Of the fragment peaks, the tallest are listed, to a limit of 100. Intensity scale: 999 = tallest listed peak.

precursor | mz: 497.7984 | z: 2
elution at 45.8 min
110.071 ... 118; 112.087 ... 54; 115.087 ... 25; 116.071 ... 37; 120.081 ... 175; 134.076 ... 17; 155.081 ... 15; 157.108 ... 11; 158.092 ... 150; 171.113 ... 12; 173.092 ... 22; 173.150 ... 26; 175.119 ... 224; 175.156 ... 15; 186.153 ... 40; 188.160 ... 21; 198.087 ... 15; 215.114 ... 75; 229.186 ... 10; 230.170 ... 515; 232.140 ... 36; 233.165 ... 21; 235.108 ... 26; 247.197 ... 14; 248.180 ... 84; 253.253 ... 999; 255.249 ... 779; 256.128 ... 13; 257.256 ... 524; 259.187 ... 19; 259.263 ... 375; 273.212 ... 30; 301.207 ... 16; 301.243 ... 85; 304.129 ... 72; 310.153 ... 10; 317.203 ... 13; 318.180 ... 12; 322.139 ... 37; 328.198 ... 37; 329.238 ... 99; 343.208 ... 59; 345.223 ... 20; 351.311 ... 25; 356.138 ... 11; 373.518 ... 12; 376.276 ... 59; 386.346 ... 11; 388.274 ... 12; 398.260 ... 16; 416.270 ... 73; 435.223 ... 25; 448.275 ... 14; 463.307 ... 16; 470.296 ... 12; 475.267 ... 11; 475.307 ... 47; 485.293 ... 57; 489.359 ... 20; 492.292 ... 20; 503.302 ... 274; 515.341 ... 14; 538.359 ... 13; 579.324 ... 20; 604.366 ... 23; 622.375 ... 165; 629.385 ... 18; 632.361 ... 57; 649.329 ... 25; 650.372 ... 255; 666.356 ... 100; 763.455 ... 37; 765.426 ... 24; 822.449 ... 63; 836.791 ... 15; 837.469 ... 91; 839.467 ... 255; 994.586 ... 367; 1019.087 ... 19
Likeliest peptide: (tmt)-VSSFLGR
Estimated confidence: 99%
Molecular formula: C42[13C]4H76N11[15N]O12
Intensity explained: 44%
Bond coverage: 6 of 6
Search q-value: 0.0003
Protein: UTP--glucose-1-phosphate uridylyltransferase (KIW84_054109, A0A9D5AHV9)
Measured neutral mass: 993.582 Da
Residues whose order the peaks leave open: none
Identified fragments: {"R-NH3 immonium": 112.09, "F immonium": 120.08, "y_1-H2O": 157.11, "y_1-NH3": 158.09, "y_1": 175.12, "y_2-NH3": 215.11, "intact tag": 230.17, "y_2": 232.14, "a_1": 301.24, "internal SSF-H2O": 304.13, "internal FLG": 318.18, "internal SSF": 322.14, "y_3-NH3": 328.20, "b_1": 329.24, "y_3": 345.22, "a_2": 388.27, "b_2-H2O": 398.26, "b_2": 416.27, "internal SSFL": 435.22, "y_4-NH3": 475.27, "a_3": 475.31, "b_3-H2O": 485.29, "y_4": 492.29, "b_3": 503.30, "y_5": 579.32, "a_4": 622.38, "b_4-H2O": 632.36, "y_6-NH3": 649.33, "b_4": 650.37, "y_6": 666.36, "b_5": 763.46, "p": 994.59}

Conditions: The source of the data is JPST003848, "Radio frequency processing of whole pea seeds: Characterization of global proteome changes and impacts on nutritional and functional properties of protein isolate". Sample: Lathyrus oleraceus subsp. oleraceus. The sample: material: seed protein isolate. Proteins were proteolysed with trypsin. The mass spectrometer used for acquisition was Q Exactive.